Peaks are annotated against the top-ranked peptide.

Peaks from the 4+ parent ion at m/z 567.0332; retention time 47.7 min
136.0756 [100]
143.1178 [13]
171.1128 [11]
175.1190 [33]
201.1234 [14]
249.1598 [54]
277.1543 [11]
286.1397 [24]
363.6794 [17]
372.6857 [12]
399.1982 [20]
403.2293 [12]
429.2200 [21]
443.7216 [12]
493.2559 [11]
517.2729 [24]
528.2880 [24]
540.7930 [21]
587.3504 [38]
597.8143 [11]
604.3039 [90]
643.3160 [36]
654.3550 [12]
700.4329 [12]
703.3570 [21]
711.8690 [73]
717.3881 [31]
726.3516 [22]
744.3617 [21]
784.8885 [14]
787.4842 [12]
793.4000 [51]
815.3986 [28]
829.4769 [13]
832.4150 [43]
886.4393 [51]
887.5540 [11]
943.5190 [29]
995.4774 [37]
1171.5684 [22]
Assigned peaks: 175.1190 y1 +R, 403.2293 y3 +ID, 517.2729 y4 +N, 604.3039 y5 +S, 717.3881 y6 +I, 832.4150 y7 +D, 995.4774 y8 +Y, 429.2200 b5, 528.2880 b6 +V, 643.3160 b7 +D, 744.3617 b8 +T, 372.6857 b8++, 815.3986 b9 +A, 886.4393 b10 +A, 443.7216 b10++, 493.2559 b11++ +V, 1171.5684 b13 +AD, 726.3516 b8-H2O, 363.6794 b8-H2O++, 399.1982 b9-H2O++, 143.1178 int(AV-CO), 171.1128 int(AV), 201.1234 int(IS), 286.1397 int(VAD), 136.0756 immonium Y
Potential peptides: {"RGTGGVDTAAVADVYDISNIDR": "firm"}
Monoisotopic mass: 2264.1033 Da
Protein: Creatine kinase S-type, mitochondrial (CKMT2, P17540)
Position in protein: 354-375
Neutral mass: 2264.104 Da
Order not fixed by the main ion series: R1-G5, A12-D13, I20-D21

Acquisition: Sample organism: Homo sapiens. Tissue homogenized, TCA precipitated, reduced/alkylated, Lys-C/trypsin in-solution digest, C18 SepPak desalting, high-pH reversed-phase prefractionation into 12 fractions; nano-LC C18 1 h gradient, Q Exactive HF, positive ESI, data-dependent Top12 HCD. Experimental condition: material: right atrium biopsy; clinical group: mitral valve regurgitation; fraction: 7. The digest was prepared with trypsin. Fragmented by HCD.